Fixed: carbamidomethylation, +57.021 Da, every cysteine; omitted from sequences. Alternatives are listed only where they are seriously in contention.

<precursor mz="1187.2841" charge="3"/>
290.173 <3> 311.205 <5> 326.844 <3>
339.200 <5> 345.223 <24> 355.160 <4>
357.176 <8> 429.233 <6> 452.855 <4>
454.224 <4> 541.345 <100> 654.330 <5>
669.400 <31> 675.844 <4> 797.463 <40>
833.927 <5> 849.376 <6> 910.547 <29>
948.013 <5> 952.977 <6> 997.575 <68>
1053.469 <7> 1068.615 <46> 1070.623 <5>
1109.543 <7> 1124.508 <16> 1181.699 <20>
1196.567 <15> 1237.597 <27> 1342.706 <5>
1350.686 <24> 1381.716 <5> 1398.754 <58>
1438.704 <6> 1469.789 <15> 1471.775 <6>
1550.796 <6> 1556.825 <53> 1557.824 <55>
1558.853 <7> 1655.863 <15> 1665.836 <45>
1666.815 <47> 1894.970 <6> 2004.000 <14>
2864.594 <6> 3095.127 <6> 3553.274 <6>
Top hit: IQDISCQHAALLSLDPAAVSAGCLASLQQPVGIR [high, 99%]
PTMs: only the fixed ones
Chemical formula: C152H255N45O49S2
Mass error: +0.5 ppm
Explained intensity: 82%
Cleavages seen: 19 of 33
Protein match: DNA-dependent protein kinase catalytic subunit (PRKDC, P78527)
Residues: 2858-2891
Taxon: Homo sapiens
Residues whose order the peaks leave open: I1-D3, I4-A9, S13-L14, P16-A18, G22-C23, P30-V31, G32-R34
Peak identities: 345.223 y3, 541.345 y5, 669.400 y6, 797.463 y7, 910.547 y8, 997.575 y9, 1068.615 y10, 1181.699 y11, 1398.754 y13, 1469.789 y14, 1556.825 y15, 1655.863 y16, 948.013 y19^2+, 357.176 b3, 1053.469 b9, 1124.508 b10, 1237.597 b11, 1350.686 b12, 675.844 b12^2+, 1550.796 b14, 1665.836 b15, 952.977 b18^2+, 2004.000 b19, 1381.716 y13-NH3, 339.200 int PAAV, 355.160 int DPAA, 429.233 int LSLD, 1557.824 y15 isotope

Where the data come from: The specimen is from Homo sapiens. Experimental condition: strain: K562; treatment: none (nuclear proteome); extract: nuclear extract, FASP digest; method: label-free, SAX fractionation; fraction: SAX pH 3. The fragments were produced by HCD.